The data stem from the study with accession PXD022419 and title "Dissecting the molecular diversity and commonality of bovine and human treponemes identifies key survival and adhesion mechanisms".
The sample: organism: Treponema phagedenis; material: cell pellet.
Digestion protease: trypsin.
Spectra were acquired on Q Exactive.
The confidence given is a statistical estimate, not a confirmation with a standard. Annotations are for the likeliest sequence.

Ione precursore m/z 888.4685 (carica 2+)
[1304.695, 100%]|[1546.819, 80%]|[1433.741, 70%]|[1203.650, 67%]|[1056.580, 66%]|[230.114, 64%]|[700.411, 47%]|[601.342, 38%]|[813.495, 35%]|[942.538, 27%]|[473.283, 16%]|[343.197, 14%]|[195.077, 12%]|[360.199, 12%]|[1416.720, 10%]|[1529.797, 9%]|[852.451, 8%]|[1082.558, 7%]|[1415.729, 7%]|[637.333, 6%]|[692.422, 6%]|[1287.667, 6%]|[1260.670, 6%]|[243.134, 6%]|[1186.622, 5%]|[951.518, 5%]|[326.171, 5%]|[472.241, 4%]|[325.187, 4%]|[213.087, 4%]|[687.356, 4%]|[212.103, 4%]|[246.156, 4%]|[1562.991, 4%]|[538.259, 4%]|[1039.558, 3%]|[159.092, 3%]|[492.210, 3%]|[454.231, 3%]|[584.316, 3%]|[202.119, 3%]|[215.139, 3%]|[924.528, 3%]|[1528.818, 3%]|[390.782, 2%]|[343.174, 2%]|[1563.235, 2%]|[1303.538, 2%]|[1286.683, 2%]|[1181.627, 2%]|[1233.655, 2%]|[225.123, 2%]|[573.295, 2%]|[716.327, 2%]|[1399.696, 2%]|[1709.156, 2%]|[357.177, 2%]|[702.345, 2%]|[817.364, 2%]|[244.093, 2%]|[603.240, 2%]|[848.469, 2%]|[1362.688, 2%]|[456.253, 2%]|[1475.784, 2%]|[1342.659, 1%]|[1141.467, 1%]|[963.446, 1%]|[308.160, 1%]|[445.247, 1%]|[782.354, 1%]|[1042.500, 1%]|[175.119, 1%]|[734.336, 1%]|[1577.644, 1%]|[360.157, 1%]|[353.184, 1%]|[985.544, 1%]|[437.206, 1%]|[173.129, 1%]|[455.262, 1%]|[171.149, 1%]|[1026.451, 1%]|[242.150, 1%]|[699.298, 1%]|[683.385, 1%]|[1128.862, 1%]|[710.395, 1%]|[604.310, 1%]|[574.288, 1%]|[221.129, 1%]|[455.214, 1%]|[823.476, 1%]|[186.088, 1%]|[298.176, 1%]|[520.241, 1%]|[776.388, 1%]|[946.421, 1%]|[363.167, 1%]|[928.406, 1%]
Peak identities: 246.156 = y(2); 360.199 = y(3); 473.283 = y(4); 601.342 = y(5); 700.411 = y(6); 813.495 = y(7); 942.538 = y(8); 1056.580 = y(9); 1203.650 = y(10); 1304.695 = y(11); 1433.741 = y(12); 1546.819 = y(13); 230.114 = b(2); 343.197 = b(3); 472.241 = b(4); 963.446 = b(8); 343.174 = y(3)-17; 456.253 = y(4)-17; 584.316 = y(5)-17; 683.385 = y(6)-17; 924.528 = y(8)-18; 1039.558 = y(9)-17; 1186.622 = y(10)-17; 1286.683 = y(11)-18; 1287.667 = y(11)-17; 1415.729 = y(12)-18; 1528.818 = y(13)-18; 1529.797 = y(13)-17; 212.103 = b(2)-18; 213.087 = b(2)-17; 325.187 = b(3)-18; 326.171 = b(3)-17; 454.231 = b(4)-18; 455.214 = b(4)-17; 702.345 = b(6)-18; 946.421 = b(8)-17; 202.119 = a(2); 215.139 = internal LE-28; 225.123 = internal LE-18; 242.150 = internal QL; 243.134 = internal LE; 244.093 = internal NE; 357.177 = internal NEI; 363.167 = internal TFN; 455.262 = internal VQLN; 492.210 = internal ETFN
First choice: TQLETFNEIVQLNRA [0.99]
Mods: none; Chemical formula: C77H126N22O26; Monoisotopic mass: 1774.9214 Da; Precursor mass error: +0.6 ppm; From protein: (R)-2-hydroxyglutaryl-CoA dehydratase subunit beta (hgdB, A0A0B7GRP3)